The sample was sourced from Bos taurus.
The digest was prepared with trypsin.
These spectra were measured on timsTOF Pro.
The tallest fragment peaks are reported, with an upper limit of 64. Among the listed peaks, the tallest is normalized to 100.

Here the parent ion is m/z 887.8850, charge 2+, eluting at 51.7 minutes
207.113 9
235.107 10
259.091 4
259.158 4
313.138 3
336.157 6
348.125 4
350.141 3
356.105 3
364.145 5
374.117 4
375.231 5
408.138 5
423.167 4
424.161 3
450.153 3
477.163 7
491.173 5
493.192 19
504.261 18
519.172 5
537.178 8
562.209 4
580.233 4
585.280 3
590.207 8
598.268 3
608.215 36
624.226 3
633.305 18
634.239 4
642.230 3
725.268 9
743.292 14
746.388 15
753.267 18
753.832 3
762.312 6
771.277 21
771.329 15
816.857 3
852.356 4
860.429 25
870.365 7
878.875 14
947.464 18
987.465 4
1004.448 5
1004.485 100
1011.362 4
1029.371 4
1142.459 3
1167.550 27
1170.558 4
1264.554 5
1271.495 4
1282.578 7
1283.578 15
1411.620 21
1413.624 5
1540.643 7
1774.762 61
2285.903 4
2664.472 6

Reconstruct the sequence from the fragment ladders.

The precursor m/z of 887.8850 at charge 2+ translates to a neutral mass of 1773.755 Da.

Here is the y series, read from the C-terminus and starting from water plus a proton (19.018):
y? 504.261: +485.243 = a stretch of undetermined residues
y? 633.305: +129.044 = E
y? 746.388: +113.083 = L/I
y? 860.429: +114.041 = N
y? 947.464: +87.035 = S
y? 1004.485: +57.021 = G
y? 1167.550: +163.065 = Y
y? 1282.578: +115.028 = D
y? 1411.620: +129.042 = E
y? 1540.643: +129.023 = E
Between the last y ion and the whole peptide (MH+): 234.12 = a gap that could be A + Y, or F + S, or H + P

In the b series, reading runs from the N-terminus and begins at a proton (1.007):
b2 235.107: +234.100 = a gap that could be A + Y, or F + S, or H + P
b3 364.145: +129.038 = E
b4 493.192: +129.047 = E
b5 608.215: +115.023 = D
b6 771.277: +163.062 = Y
b? 1029.371: +258.094 = maybe E + E
b? 1142.459: +113.088 = L/I
b? 1271.495: +129.036 = E
(MH+ - H2O) less the final b ion: 485.26 = a stretch of undetermined residues

These singly charged ions give only part of the sequence: (234.100 Da)EEDYGSNLE(485.243 Da). Any L could be I.

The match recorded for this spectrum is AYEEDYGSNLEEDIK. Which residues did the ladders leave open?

AY weighs 234.100, for the gap of 234.100.
EDIK weighs 485.249, for the gap of 485.243.
The peptide's calculated mass is 1773.758 Da.

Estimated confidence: 0.99
Ion assignments: y4 at 504.261; y5 at 633.305; y6 at 746.388; y7 at 860.429; y8 at 947.464; y9 at 1004.485; y10 at 1167.550; y11 at 1282.578; y12 at 1411.620; y13 at 1540.643; y14^2+ at 852.356; b2 at 235.107; b3 at 364.145; b4 at 493.192; b5 at 608.215; b6 at 771.277; b9 at 1029.371; b10 at 1142.459; b11 at 1271.495; y9-NH3 at 987.465; y11-H2O at 1264.554; y13-NH3^2+ at 762.312; b5-H2O at 590.207; b6-H2O at 753.267; b9-H2O at 1011.362; a2 at 207.113; a3 at 336.157; p-H2O^2+ at 878.875; p at 1774.762; EE internal at 259.091; EED-H2O internal at 356.105; EED internal at 374.117; EDY internal at 408.138; YEED internal at 537.178